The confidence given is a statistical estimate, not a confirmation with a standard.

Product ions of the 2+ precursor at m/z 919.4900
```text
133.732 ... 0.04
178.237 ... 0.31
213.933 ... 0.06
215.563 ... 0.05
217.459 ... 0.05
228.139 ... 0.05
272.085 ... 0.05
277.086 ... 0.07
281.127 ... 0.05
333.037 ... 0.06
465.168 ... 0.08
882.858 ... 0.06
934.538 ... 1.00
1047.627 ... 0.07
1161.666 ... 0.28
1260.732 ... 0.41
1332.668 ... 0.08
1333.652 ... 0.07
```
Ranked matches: {"STM(ox)ELVNIPSIVSIYR": 0.90}
Theoretical neutral mass: 1836.9655 Da | Share of listed intensity explained: 68% | Cleavages seen: 5 of 15 | Species: Trichoplusia ni | Order taken from the database: S1-E4, P9-R16
Annotation: y(8) at 934.538; y(9) at 1047.627; y(10) at 1161.666; y(11) at 1260.732; b(4) at 465.168; internal M(ox)E at 277.086

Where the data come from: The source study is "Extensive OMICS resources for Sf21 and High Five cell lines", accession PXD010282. Species in the dataset: Spodoptera frugiperda and Trichoplusia ni. Sample details: strain: High Five; material: cells; extract: tryptic peptides, high pH reversed-phase prefractionated; method: MaxQuant Andromeda peak list, HCD FTMS. Cleaved with trypsin. These are deconvoluted peaks, so an ion of higher charge, the precursor included, can appear at its 1+ m/z.